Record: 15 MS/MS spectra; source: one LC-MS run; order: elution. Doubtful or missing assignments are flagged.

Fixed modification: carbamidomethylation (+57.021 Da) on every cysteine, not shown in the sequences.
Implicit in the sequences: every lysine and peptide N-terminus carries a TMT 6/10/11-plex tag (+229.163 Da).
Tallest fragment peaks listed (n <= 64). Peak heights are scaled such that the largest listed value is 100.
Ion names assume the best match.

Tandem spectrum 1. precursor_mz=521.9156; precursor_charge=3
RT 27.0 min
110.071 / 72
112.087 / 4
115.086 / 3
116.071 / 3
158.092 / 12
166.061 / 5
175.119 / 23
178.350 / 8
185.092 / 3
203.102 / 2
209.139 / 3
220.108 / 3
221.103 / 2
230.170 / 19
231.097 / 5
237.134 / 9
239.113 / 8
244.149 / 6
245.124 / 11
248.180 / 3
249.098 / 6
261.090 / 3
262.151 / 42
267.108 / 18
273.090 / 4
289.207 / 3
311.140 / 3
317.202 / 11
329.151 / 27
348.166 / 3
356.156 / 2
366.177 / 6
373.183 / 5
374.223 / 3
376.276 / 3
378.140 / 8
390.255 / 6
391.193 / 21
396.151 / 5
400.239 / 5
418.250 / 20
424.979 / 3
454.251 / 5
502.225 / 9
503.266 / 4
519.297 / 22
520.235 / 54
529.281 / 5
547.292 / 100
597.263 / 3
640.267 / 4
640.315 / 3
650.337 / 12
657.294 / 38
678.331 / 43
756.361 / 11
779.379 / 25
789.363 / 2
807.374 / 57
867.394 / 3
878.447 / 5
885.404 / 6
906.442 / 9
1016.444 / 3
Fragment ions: imm(H) (110.071), imm(R-NH3) (112.087), y1-NH3 (158.092), y1 (175.119), internal TE-CO (203.102), internal VH-CO (209.139), intact tag (230.170), internal TE (231.097), internal VH (237.134), internal HE-CO (239.113), y2-NH3 (245.124), internal HE-H2O (249.098), internal EM (261.090), y2 (262.151), internal HE (267.108), a1 (289.207), b1 (317.202), y5^2+ (329.151), internal EVH-H2O (348.166), internal EVH (366.177), y3-H2O (373.183), internal HEE-H2O (378.140), a2 (390.255), y3 (391.193), internal HEE (396.151), b2-H2O (400.239), b2 (418.250), y4-H2O (502.225), a3 (519.297), y4 (520.235), b3-H2O (529.281), b3 (547.292), y5-NH3 (640.267), a4 (650.337), y5 (657.294), b4 (678.331), y6 (756.361), a5 (779.379), b5-H2O (789.363), b5 (807.374), y7-H2O (867.394), a6 (878.447), y7 (885.404), b6 (906.442), y8 (1016.444)
Putative peptide: STEMEVHEESR at M+1 (confidence 0.99)
Modified residues: only the fixed ones | Stretches of unproven order: none

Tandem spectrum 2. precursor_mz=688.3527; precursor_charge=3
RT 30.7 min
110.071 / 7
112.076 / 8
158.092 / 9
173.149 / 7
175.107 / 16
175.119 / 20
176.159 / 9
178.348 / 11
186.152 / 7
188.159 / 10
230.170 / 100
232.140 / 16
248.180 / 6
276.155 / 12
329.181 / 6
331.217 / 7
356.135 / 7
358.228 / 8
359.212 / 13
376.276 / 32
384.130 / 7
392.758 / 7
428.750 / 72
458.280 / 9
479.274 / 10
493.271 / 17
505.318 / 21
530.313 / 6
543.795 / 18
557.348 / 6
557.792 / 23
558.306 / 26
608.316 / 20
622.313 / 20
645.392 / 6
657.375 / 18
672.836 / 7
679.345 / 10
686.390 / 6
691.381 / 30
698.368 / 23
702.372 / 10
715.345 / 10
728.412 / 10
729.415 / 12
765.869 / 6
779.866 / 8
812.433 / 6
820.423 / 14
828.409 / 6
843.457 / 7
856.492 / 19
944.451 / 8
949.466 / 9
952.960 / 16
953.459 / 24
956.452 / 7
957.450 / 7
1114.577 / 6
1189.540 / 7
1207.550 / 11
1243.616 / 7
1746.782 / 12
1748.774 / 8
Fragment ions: intact tag (230.170), y1 (376.276), b4^2+ (428.750), b5^2+ (493.271), y2 (505.318), internal KGD (530.313), b6^2+ (557.792), b7^2+ (622.313), y4 (691.381), b9^2+ (715.345), b10^2+ (779.866), y5 (820.423), b4 (856.492), y6 (949.466), b6 (1114.577), y8-H2O (1189.540), y8 (1207.550), b7 (1243.616)
Putative peptide: D(-h2o)KGDEEEEGEEK (confidence 0.45); else DKGD(-h2o)EEEEGEEK (confidence 0.45)
These differ only in where the modification sits.

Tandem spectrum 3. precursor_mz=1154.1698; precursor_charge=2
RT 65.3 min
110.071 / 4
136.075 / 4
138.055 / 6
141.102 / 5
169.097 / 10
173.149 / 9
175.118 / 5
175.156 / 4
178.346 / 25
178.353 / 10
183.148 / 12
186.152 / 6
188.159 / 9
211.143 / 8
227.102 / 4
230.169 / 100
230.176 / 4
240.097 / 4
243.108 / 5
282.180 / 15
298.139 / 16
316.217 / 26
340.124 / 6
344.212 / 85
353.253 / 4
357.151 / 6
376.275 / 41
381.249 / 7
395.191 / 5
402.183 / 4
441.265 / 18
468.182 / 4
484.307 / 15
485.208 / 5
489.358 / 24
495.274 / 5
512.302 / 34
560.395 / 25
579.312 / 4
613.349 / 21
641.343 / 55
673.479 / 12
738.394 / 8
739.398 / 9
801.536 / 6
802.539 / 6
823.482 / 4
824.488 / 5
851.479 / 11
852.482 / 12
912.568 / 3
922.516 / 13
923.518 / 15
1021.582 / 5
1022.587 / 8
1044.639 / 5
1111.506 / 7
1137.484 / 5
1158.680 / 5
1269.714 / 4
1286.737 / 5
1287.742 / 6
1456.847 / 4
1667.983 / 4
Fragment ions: internal PA-CO (141.102), internal PA (169.097), internal PI-CO (183.148), internal PI (211.143), internal EP (227.102), intact tag (230.169), internal QN (243.108), internal PIA (282.180), internal PAE (298.139), a1 (316.217), b1 (344.212), y1 (376.275), internal PIAV (381.249), internal PAEP (395.191), b2 (441.265), a3 (484.307), y2 (489.358), b3-NH3 (495.274), b3 (512.302), y3 (560.395), internal PAEPIA (579.312), a4 (613.349), b4 (641.343), y4 (673.479), b5 (738.394), y5 (801.536), y5 isotope (802.539), a6 (823.482), b6 (851.479), y6-NH3 (912.568), b7 (922.516), b7 isotope (923.518), b8 (1021.582)
Putative peptide: NPAEPIAVQNN(deam)QQLALK (confidence 0.45); else NPAEPIAVQNNQ(deam)QLALK (confidence 0.25); else NPAEPIAVQN(deam)NQQLALK (confidence 0.10); else something unlisted (confidence 0.20)

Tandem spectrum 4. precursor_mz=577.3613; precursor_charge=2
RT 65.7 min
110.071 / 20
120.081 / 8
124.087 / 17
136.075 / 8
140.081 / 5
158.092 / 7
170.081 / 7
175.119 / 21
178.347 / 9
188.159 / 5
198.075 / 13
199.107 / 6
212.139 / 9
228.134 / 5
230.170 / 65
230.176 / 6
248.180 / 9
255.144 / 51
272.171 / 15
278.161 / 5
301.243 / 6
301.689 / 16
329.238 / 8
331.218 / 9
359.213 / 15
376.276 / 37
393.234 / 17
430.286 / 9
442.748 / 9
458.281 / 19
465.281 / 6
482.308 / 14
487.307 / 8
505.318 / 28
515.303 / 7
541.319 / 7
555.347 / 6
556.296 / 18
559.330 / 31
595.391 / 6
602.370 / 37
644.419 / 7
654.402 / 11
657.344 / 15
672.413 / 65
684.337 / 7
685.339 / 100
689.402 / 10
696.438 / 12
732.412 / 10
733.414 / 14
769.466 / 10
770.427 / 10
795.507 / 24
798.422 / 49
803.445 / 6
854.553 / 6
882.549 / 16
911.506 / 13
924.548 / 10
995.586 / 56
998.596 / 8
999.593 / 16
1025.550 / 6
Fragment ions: y1-NH3 (158.092), y1 (175.119), intact tag (230.170), y2-NH3 (255.144), y2 (272.171), a1 (331.218), b1 (359.213), a2 (430.286), b2 (458.281), y4-NH3 (465.281), y4 (482.308), b3-H2O (541.319), b3 (559.330), y5 (595.391), a4 (644.419), b4-H2O (654.402), b4 (672.413), y6 (696.438), b5 (769.466), y7 (795.507), a6 (854.553), b6 (882.549)
Putative peptide: EVTLPLPR (confidence 0.99)
Modified residues: only the fixed ones | Precursor mass error: +1.0 ppm | Stretches of unproven order: none

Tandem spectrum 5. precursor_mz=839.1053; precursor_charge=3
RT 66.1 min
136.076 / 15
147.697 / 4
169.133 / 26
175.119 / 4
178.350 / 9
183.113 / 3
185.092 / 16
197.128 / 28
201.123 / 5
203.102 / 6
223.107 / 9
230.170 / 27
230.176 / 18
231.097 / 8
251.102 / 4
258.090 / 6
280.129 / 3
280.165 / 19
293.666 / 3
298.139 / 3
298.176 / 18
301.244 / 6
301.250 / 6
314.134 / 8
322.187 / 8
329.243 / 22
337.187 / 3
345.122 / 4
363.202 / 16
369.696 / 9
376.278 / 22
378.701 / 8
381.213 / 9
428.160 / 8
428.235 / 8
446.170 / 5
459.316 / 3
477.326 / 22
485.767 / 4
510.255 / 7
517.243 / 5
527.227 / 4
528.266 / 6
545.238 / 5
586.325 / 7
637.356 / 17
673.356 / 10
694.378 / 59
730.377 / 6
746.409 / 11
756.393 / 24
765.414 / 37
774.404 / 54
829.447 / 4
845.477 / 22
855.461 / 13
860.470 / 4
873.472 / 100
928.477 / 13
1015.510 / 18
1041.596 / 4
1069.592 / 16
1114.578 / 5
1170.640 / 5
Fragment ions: imm(Y) (136.076), internal VP-CO (169.133), internal TV-H2O (183.113), internal TT-H2O (185.092), internal VP (197.128), internal TV (201.123), internal TT (203.102), internal SY-CO (223.107), intact tag (230.170), internal TE (231.097), internal SY (251.102), internal PC (258.090), internal TVP-H2O (280.165), internal TVP (298.176), a1 (301.244), b1 (329.243), internal PCS (345.122), y1 (376.278), internal PCST (446.170), y2-H2O (459.316), y2 (477.326), internal PVTTE (528.266), internal PCSTV (545.238), b3 (586.325), y3 (637.356), b4 (673.356), y4 (694.378), a5 (746.409), b5-H2O (756.393), y5 (765.414), b5 (774.404), a6 (845.477), b6-H2O (855.461), b6 (873.472), y6 (928.477), y7 (1015.510), a8 (1041.596), b8 (1069.592), y8 (1114.578), b9 (1170.640)
Putative peptide: VPCSTVPVTTEVSYAGCTK at M+1 (confidence 0.99)
Modified residues: only the fixed ones | Stretches of unproven order: P2-C3, P7-V8, T10-E11

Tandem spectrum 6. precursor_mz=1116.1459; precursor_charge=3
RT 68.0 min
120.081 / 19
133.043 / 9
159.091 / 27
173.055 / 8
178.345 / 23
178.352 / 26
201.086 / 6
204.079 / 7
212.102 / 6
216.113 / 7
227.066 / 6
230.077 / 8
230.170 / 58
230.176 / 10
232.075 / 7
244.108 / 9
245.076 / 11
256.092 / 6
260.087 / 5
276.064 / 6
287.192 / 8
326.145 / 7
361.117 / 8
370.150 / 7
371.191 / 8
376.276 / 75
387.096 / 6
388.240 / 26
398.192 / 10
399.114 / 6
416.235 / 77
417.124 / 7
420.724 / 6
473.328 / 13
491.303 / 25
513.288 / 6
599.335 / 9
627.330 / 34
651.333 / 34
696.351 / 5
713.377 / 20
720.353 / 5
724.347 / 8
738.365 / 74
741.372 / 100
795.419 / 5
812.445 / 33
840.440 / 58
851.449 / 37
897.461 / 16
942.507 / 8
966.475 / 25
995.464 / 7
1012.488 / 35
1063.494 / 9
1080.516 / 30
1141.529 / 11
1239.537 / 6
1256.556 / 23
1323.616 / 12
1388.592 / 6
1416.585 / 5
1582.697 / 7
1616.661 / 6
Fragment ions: imm(F) (120.081), imm(C(cam)) (133.043), imm(W) (159.091), internal GD (173.055), internal AE (201.086), internal CA-CO (204.079), internal PN (212.102), internal GW-CO (216.113), internal DE-H2O (227.066), internal ND (230.077), intact tag (230.170), internal CA (232.075), internal GW (244.108), internal DE (245.076), internal SGD (260.087), internal DC (276.064), b1 (287.192), internal PNN (326.145), internal CAE (361.117), y1 (376.276), a2 (388.240), b2 (416.235), internal GDED (417.124), y2 (491.303), b3 (513.288), a4 (599.335), b4 (627.330), y3 (651.333), a5 (713.377), y4-H2O (720.353), b5-NH3 (724.347), y4 (738.365), b5 (741.372), a6 (812.445), b6 (840.440), y5 (851.449), b7 (897.461), y6 (966.475), b8-NH3 (995.464), b8 (1012.488), y7-NH3 (1063.494), y7 (1080.516), b9 (1141.529), b10-NH3 (1239.537), b10 (1256.556), y9 (1323.616), a11 (1388.592), b11 (1416.585), y12 (1582.697), b13 (1616.661)
Putative peptide: GEPNNVGDEDCAEFSGDGWNDLSCDK at M+1 (confidence 0.99)
Modified residues: only the fixed ones | Stretches of unproven order: A12-E13, S15-D17, G18-W19

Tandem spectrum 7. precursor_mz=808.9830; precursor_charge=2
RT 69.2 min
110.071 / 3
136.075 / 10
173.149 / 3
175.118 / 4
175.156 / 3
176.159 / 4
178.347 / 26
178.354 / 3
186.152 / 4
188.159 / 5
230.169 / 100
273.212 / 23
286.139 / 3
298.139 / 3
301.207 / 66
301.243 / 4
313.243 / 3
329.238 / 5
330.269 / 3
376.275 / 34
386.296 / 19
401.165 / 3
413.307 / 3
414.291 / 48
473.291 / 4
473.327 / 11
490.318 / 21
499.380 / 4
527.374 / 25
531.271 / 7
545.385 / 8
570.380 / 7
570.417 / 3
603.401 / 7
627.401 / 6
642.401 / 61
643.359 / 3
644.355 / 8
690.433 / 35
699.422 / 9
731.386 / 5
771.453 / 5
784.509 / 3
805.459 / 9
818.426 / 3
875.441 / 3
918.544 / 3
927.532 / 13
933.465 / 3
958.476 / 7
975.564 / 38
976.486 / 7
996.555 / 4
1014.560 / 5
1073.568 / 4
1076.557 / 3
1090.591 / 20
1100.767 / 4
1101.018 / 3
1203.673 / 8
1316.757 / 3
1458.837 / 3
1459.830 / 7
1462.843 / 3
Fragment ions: intact tag (230.169), a1 (273.212), internal LN(deam)G (286.139), b1 (301.207), y1 (376.275), a2 (386.296), internal N(deam)GID (401.165), b2 (414.291), y2-NH3 (473.291), y2 (490.318), a3 (499.380), b3 (527.374), y3 (603.401), b4 (642.401), y4 (690.433), b5 (699.422), y5 (805.459), y6 (918.544), b7 (927.532), y7 (975.564), b8-H2O (996.555), b8 (1014.560), y8-NH3 (1073.568), y8 (1090.591), y9 (1203.673), y10 (1316.757)
Putative peptide: AILN(deam)GIDSINK (confidence 0.99)
Modified residues: deamidation on N4 | Precursor mass error: -2.2 ppm | Stretches of unproven order: none

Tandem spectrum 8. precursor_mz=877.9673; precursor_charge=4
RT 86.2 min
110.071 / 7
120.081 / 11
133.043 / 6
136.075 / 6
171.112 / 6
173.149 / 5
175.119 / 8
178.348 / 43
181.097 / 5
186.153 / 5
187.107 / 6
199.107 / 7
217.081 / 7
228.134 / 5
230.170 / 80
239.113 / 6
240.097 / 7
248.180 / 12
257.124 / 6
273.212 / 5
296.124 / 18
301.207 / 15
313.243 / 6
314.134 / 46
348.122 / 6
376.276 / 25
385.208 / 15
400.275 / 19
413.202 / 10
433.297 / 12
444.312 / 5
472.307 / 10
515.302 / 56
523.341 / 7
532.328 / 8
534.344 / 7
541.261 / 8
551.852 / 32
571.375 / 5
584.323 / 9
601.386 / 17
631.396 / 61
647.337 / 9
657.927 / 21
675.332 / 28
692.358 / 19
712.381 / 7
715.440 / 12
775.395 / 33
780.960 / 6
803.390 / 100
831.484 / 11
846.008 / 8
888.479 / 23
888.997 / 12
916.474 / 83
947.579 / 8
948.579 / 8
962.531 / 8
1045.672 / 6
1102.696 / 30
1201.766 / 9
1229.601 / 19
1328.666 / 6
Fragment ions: imm(F) (120.081), imm(C(cam)) (133.043), internal PT-CO (171.112), internal PT-H2O (181.097), internal PT (199.107), internal TD (217.081), internal VQ (228.134), intact tag (230.170), internal QQ (257.124), a1 (273.212), internal PTD-H2O (296.124), b1 (301.207), internal PTD (314.134), internal DTM (348.122), y1 (376.276), internal DLVG (385.208), b2 (400.275), internal PTDV (413.202), y2 (433.297), internal GGK (472.307), b3 (515.302), y6^2+ (523.341), y3 (534.344), internal PTDVQ (541.261), y7^2+ (551.852), internal VGGK (571.375), y8^2+ (601.386), y4 (631.396), a4 (647.337), y9^2+ (657.927), b4 (675.332), y10^2+ (715.440), a5 (775.395), y11^2+ (780.960), b5 (803.390), y12^2+ (831.484), a6 (888.479), y13^2+ (888.997), b6 (916.474), y14^2+ (962.531), y6 (1045.672), y7 (1102.696), y8 (1201.766), b9 (1229.601), b10 (1328.666)
Putative peptide: AVDCQLPTDVQQFDTMDLVGGKPTGK at M+1 (confidence 0.98)
Modified residues: only the fixed ones | Stretches of unproven order: P7-D9, G21-K22

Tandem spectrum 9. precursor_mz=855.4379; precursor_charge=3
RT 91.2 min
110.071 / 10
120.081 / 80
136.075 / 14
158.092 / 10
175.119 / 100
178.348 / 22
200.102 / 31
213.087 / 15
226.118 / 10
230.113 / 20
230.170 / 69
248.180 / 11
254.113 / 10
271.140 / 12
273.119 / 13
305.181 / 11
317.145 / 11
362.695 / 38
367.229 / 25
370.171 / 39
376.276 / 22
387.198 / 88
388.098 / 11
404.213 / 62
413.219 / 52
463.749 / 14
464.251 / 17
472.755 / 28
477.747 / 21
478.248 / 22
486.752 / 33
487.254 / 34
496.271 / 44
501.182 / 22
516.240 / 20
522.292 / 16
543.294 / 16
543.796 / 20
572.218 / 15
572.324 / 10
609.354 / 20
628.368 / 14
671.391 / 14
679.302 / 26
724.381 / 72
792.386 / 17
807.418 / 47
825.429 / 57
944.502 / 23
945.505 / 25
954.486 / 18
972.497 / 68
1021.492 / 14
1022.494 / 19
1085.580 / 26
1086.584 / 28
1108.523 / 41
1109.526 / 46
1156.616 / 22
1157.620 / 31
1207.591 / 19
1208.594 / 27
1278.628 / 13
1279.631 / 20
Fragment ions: imm(H) (110.071), imm(F) (120.081), imm(Y) (136.075), y1-NH3 (158.092), y1 (175.119), internal AQ (200.102), internal PD (213.087), internal TQ (230.113), intact tag (230.170), internal AQA (271.140), y2-NH3 (273.119), b3^2+ (305.181), internal STQ (317.145), b4^2+ (362.695), b1 (367.229), y3-NH3 (370.171), y3 (387.198), b5-H2O^2+ (404.213), b5^2+ (413.219), b6-H2O^2+ (477.747), b6-H2O^2+ isotope (478.248), b6^2+ (486.752), b6^2+ isotope (487.254), b2 (496.271), y4 (516.240), b7^2+ (543.294), b7^2+ isotope (543.796), b3 (609.354), y5 (679.302), b4 (724.381), y6 (792.386), b5-H2O (807.418), b5 (825.429), a6 (944.502), a6 isotope (945.505), b6-H2O (954.486), b6 (972.497), y8 (1021.492), y8 isotope (1022.494), b7 (1085.580), b7 isotope (1086.584), y9 (1108.523), y9 isotope (1109.526), b8 (1156.616), b8 isotope (1157.620), y10 (1207.591), y10 isotope (1208.594), y11 (1278.628), y11 isotope (1279.631)
Putative peptide: HELDTFLAQAVSTQLYEPDR at M+2 (confidence 0.98)
Modified residues: only the fixed ones | Stretches of unproven order: T13-Q14, P18-D19

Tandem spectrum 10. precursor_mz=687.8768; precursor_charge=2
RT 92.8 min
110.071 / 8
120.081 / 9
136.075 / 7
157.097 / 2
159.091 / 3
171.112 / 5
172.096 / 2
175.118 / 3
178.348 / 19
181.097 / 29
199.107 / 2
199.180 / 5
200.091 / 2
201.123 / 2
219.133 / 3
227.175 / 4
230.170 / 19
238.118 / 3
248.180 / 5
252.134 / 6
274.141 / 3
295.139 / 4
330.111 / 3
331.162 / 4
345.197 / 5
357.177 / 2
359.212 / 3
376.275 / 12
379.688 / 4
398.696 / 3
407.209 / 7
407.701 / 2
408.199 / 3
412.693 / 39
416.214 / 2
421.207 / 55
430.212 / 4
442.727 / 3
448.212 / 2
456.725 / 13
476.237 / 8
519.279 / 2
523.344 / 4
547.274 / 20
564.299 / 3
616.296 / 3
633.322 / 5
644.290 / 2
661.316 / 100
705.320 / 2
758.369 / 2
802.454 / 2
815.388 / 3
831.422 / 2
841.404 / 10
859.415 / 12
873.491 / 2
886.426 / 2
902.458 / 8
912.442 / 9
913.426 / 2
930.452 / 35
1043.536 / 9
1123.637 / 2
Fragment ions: y2-H2O (201.123), y2 (219.133), intact tag (230.170), b1 (345.197), b2 (476.237), a3 (519.279), b3 (547.274), a4 (633.322), b4-NH3 (644.290), b4 (661.316), b5 (758.369), a6 (831.422), b6-H2O (841.404), b6 (859.415), a7 (902.458), b7-H2O (912.442), b7-NH3 (913.426), b7 (930.452), b8 (1043.536)
Putative peptide: DMANPTALLLS (confidence 0.99)
Modified residues: only the fixed ones | Precursor mass error: -2.7 ppm | Specificity: one end was not made by the enzyme | Stretches of unproven order: L10-S11

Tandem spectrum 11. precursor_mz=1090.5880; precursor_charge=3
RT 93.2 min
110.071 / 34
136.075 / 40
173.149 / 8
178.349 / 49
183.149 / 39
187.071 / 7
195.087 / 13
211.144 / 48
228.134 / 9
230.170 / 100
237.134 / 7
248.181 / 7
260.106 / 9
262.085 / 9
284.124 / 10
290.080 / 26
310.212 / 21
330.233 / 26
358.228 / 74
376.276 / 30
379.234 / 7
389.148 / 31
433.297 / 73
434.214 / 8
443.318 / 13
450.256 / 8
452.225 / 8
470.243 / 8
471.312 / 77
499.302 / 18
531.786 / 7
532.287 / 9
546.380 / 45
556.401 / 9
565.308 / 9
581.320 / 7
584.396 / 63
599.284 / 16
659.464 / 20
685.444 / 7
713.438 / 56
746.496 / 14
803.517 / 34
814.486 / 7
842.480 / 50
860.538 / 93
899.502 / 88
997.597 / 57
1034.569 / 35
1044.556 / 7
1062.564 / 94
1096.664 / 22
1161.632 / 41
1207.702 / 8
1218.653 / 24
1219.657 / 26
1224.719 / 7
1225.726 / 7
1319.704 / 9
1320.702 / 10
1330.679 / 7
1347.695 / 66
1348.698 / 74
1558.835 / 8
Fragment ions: imm(H) (110.071), imm(Y) (136.075), internal PL-CO (183.149), internal EG (187.071), internal HG (195.087), internal PL (211.144), internal VQ (228.134), intact tag (230.170), internal VH (237.134), internal VC (260.106), internal CE-CO (262.085), internal GEP (284.124), internal CE (290.080), internal PLV (310.212), y4^2+ (330.233), b1 (358.228), y1 (376.276), internal VCE (389.148), y2 (433.297), a2 (443.318), internal PLVC (470.243), b2 (471.312), y8^2+ (499.302), y3 (546.380), a3 (556.401), b3 (584.396), internal PLVCE (599.284), y4 (659.464), a4 (685.444), b4 (713.438), y5 (746.496), y6 (803.517), a5 (814.486), b5 (842.480), y7 (860.538), b6 (899.502), y8 (997.597), a7 (1034.569), b7-H2O (1044.556), b7 (1062.564), y9 (1096.664), b8 (1161.632), y10-NH3 (1207.702), b9 (1218.653), b9 isotope (1219.657), y10 (1224.719), y10 isotope (1225.726), a10 (1319.704), a10 isotope (1320.702), b10-NH3 (1330.679), b10 (1347.695), b10 isotope (1348.698)
Putative peptide: QLIEEGYVGEPLVCEVQVHGGSLLGK at M+1 (confidence 0.90); else QLIEEGYVGEPLVCEVQ(deam)VHGGSLLGK (confidence 0.05)
Either deamidation, or the instrument picked a heavier isotope.
Modified residues: only the fixed ones | Stretches of unproven order: P11-V16

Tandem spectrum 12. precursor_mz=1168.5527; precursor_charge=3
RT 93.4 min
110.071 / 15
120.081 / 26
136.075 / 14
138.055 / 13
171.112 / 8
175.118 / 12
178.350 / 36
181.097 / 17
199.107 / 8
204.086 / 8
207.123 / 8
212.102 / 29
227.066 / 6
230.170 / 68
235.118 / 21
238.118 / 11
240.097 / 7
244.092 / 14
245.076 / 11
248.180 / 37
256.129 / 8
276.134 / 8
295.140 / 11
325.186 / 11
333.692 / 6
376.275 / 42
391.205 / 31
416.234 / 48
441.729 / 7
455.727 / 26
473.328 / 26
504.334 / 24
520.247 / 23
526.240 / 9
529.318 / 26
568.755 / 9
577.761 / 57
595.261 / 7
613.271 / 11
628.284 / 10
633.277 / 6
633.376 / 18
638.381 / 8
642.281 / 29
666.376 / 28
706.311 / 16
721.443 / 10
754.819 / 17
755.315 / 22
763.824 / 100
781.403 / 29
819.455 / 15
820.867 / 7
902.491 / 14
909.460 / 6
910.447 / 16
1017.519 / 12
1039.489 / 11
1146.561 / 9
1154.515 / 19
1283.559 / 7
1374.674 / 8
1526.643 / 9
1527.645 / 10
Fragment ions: imm(H) (110.071), internal DE-H2O (227.066), intact tag (230.170), internal QD (244.092), internal DE (245.076), b4^2+ (333.692), y1 (376.275), b5^2+ (391.205), b2 (416.234), b6^2+ (455.727), y2 (504.334), b7^2+ (520.247), b3 (529.318), b8-H2O^2+ (568.755), b8^2+ (577.761), b9-H2O^2+ (633.277), y3 (633.376), a4 (638.381), b9^2+ (642.281), b4 (666.376), b10^2+ (706.311), b11-H2O^2+ (754.819), b11-NH3^2+ (755.315), b11^2+ (763.824), b5 (781.403), y4 (819.455), y5-CH4SO (902.491), b6 (910.447), y6-CH4SO (1017.519), b7 (1039.489), y7-CH4SO (1146.561), b8 (1154.515), b9 (1283.559), y9-CH4SO (1374.674), b11 (1526.643), b11 isotope (1527.645)
Putative peptide: ADLHDEEDEQDILLAQDLEDM(ox)WEQK at M+1 (confidence 0.90); else ADLHDEEDEQDILLAQ(deam)DLEDM(ox)WEQK (confidence 0.10)
Either deamidation, or the instrument picked a heavier isotope.
Modified residues: oxidation on M21 | Stretches of unproven order: A1-D2, I12-M21

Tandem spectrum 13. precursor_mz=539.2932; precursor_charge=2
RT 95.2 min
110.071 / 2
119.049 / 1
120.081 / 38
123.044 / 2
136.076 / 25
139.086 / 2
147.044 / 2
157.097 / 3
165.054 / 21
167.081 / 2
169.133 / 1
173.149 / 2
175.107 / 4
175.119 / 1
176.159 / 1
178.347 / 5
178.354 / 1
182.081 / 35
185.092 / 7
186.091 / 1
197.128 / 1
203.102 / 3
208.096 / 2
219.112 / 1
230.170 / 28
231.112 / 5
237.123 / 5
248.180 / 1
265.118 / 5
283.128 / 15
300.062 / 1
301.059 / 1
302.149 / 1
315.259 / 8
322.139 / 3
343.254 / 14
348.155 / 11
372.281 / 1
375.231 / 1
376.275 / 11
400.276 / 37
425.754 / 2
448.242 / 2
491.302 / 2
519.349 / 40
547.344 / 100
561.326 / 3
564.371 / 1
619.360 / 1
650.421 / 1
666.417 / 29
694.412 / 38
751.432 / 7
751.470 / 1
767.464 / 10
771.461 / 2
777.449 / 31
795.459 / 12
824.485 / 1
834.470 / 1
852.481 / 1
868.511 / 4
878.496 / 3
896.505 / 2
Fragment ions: imm(F) (120.081), imm(Y) (136.076), internal TT-CO (175.107), y1 (182.081), internal TT-H2O (185.092), internal TT (203.102), intact tag (230.170), y2-H2O (265.118), y2 (283.128), a1 (315.259), b1 (343.254), a2 (372.281), b2 (400.276), a3 (519.349), b3 (547.344), a4 (666.417), b4 (694.412), a5 (767.464), b5-H2O (777.449), b5 (795.459), a6 (868.511), b6-H2O (878.496), b6 (896.505)
Putative peptide: LGFFTTY (confidence 0.99)
Modified residues: only the fixed ones | Precursor mass error: -2.5 ppm | Specificity: one end was not made by the enzyme | Stretches of unproven order: none

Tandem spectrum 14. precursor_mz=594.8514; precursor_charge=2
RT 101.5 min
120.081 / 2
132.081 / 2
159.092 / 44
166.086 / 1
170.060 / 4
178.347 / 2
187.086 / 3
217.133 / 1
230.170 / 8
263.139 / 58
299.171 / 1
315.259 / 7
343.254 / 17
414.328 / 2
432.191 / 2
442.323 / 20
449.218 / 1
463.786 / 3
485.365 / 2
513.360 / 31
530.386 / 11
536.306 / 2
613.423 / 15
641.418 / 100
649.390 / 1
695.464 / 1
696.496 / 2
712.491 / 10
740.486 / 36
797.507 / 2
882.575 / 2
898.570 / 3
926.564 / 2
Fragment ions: imm(F) (120.081), imm(W) (159.092), y1 (166.086), intact tag (230.170), y2 (263.139), internal VAQ (299.171), a1 (315.259), b1 (343.254), a2 (414.328), b2 (442.323), y3 (449.218), a3 (485.365), b3 (513.360), a4 (613.423), b4 (641.418), a5 (712.491), b5 (740.486), a6 (898.570), b6 (926.564)
Putative peptide: IVAQVWPF (confidence 0.99)
Modified residues: only the fixed ones | Precursor mass error: -2.0 ppm | Specificity: one end was not made by the enzyme | Stretches of unproven order: none

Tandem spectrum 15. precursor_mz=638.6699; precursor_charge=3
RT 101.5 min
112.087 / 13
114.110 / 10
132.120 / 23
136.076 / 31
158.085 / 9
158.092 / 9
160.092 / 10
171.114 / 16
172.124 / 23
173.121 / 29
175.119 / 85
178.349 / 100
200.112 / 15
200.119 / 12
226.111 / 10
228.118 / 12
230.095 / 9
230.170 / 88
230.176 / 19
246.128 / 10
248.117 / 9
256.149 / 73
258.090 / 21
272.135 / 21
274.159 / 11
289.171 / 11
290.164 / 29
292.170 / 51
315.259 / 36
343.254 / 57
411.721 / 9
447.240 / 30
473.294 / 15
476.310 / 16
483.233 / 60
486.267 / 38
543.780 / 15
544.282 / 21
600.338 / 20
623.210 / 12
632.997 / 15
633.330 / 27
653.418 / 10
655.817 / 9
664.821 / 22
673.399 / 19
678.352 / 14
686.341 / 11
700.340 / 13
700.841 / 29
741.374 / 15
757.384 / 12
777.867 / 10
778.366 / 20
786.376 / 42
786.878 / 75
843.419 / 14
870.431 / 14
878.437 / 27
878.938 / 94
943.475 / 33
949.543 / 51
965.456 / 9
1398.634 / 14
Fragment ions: imm(R-NH3) (112.087), imm(Y) (136.076), y1-NH3 (158.092), y1 (175.119), intact tag (230.170), y2-NH3 (272.135), a1 (315.259), b1 (343.254), y9^2+ (543.780), b3 (600.338), internal PCVED(na) (623.210), p-NH3^3+ (632.997), p-NH3^3+ isotope (633.330), y6 (673.399), y13-NH3^2+ (777.867), y13^2+ (786.376), y13^2+ isotope (786.878), y8 (949.543), b6 (965.456)
Putative peptide: LPCVEDYLSAILNR with a sodium ion in place of a proton (+21.982 Da); the site is not settled (confidence 0.40); else something unlisted (confidence 0.60)

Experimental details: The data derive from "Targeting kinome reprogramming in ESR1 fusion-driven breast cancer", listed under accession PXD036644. Species listed for the study: Homo sapiens and Mus musculus. The study profiles proteome, phosphoproteome and enriched kinome of estrogen receptor-positive breast cancer patient-derived xenograft tumors, including ESR1 fusion-driven models, to find kinase reprogramming that could be targeted. Tumors were compared in multiplexed TMT experiments with deep fractionation and by targeted kinobead assays. Experimental condition: material: patient-derived xenograft tumor; clinical group: ER-positive breast cancer; fraction: 04. Proteins were cut into peptides with trypsin. Acquisition: HCD on LTQ Orbitrap.